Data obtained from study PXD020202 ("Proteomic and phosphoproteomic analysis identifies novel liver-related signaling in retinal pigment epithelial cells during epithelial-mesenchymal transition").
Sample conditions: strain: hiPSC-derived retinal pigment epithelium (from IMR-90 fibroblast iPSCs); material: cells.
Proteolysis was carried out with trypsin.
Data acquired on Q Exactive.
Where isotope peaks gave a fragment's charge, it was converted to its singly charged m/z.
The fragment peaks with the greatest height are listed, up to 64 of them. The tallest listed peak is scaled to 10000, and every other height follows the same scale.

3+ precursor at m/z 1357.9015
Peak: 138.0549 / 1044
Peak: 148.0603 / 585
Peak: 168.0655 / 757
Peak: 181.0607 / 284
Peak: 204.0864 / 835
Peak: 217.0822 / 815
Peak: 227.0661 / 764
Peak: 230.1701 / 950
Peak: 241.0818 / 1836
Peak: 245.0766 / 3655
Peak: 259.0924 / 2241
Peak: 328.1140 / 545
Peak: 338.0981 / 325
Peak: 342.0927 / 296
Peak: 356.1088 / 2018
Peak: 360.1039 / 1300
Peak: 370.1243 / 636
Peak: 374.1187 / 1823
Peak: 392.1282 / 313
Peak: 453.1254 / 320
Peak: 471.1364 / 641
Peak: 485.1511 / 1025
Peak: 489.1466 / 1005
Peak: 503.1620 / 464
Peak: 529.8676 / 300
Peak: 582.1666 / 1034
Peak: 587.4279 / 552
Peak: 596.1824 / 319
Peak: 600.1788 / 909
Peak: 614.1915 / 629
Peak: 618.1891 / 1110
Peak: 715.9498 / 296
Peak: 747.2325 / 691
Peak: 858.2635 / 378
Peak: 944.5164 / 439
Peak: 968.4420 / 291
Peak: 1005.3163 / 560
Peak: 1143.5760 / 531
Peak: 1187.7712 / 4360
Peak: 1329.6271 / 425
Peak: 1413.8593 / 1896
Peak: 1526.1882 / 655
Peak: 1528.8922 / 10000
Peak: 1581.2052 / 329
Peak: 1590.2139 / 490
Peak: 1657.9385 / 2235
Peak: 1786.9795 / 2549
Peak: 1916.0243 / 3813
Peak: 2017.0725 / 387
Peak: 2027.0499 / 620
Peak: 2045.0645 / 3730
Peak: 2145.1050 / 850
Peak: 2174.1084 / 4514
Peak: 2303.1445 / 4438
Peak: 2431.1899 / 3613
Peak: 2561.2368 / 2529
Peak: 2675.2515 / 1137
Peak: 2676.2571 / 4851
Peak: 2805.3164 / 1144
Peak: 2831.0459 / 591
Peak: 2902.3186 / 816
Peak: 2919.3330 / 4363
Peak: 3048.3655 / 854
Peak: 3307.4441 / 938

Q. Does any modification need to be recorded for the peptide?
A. Yes, as follows: a TMT 6/10/11-plex tag on the N-terminus, a TMT 6/10/11-plex tag on K1 and a TMT 6/10/11-plex tag on K2.

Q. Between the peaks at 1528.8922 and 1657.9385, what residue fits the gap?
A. Spacing 129.0463 -> glutamate (E), residue mass 129.0426.

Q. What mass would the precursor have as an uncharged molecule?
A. By the relation M = (m/z − 1.00728) × 3, M is 4070.683 Da.

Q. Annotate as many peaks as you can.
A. {"y1": 148.0603, "y3": 392.1282, "b1": 587.4279, "b3^2": 529.8676, "b4": 1187.7712, "b6": 1413.8593, "b7": 1528.8922, "b8": 1657.9385, "b9": 1786.9795, "b10": 1916.0243, "b11": 2045.0645, "b12": 2174.1084, "b13": 2303.1445, "b15": 2561.2368, "b16": 2676.2571, "b17": 2805.3164, "b21": 3307.4441, "y2-18": 259.0924, "y3-18": 374.1187, "y4-18": 503.1620, "y5-18": 618.1891, "y6-18": 747.2325, "y8-18": 1005.3163, "b11-18": 2027.0499, "b16-18^2": 1329.6271, "b18-18": 2902.3186, "b20-17^2": 1581.2052, "a11": 2017.0725, "int ED-28": 217.0822, "int ED-18": 227.0661, "int ED": 245.0766, "int DED-18": 342.0927, "int DED": 360.1039, "int EDED": 489.1466, "intact tag": 230.1701}

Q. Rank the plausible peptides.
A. [+229.1629]-K[+229.1629]K[+229.1629]NEPEDEEEEEEEEDEDEEEEDEDEE
Confidence in the match: confident
Other possibilities: -

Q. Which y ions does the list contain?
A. y1 and y3.